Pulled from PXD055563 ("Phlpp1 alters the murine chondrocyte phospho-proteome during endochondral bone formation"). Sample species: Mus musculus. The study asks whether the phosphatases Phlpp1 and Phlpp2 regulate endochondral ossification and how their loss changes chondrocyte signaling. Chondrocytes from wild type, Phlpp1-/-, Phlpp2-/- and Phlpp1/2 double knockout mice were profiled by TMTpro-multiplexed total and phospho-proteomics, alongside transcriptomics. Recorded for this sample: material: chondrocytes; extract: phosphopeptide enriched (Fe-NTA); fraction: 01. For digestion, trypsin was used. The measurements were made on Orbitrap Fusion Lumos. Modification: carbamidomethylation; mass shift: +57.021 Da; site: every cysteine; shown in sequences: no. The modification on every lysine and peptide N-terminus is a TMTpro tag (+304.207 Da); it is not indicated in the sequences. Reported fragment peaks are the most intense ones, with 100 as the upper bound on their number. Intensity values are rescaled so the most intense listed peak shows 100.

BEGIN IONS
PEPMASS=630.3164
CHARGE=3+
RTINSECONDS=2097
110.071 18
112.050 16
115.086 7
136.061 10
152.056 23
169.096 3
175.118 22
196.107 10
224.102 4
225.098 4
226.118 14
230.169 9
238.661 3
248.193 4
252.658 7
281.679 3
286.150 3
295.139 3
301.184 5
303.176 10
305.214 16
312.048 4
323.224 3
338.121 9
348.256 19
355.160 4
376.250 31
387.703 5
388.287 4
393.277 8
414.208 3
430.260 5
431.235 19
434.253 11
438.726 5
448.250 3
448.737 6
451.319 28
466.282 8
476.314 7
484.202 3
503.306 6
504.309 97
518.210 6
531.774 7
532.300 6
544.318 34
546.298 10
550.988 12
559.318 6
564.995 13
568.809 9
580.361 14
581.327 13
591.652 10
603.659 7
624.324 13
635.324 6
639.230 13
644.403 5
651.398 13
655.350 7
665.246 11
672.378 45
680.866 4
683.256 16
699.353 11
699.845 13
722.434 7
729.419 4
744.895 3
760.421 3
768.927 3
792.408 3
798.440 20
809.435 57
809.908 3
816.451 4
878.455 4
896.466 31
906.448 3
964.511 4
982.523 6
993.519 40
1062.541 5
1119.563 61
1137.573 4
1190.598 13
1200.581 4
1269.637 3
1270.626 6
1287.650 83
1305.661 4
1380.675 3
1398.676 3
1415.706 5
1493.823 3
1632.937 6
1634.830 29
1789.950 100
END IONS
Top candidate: AQPAGS[+79.9663]PSHQIQQR 0.99
Modified residues: phosphorylation on S6 | Formula: C70[13C]7H127N24[15N]2O27P | Share of listed intensity explained: 54% | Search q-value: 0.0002 | Source protein: Retinoblastoma-like protein 2 (Rbl2, Q64700) | Stretches of unproven order: P3-G5
Annotated peaks:
- y1, 175.118
- y2, 303.176
- y3, 431.235
- y4, 544.318
- y5, 672.378
- y6, 809.435
- y7, 896.466
- y7(2+), 448.737
- y8, 993.519
- b1, 376.250
- b2, 504.309
- b5, 729.419
- y2-17, 286.150
- y3-17, 414.208
- y5-17, 655.350
- y6-17, 792.408
- y7-18, 878.455
- y9-98, 1062.541
- y9-98(2+), 531.774
- y10-98, 1119.563
- y11-98, 1190.598
- y12-98, 1287.650
- y13-98, 1415.706
- b6-98, 798.440
- b8-98, 982.523
- b11-98(2+), 680.866
- b12-98(2+), 744.895
- a1, 348.256
- a2, 476.314
- internal PA, 169.096
- internal SH, 225.098
- internal QP, 226.118
- immonium H, 110.071
- whole tag, 305.214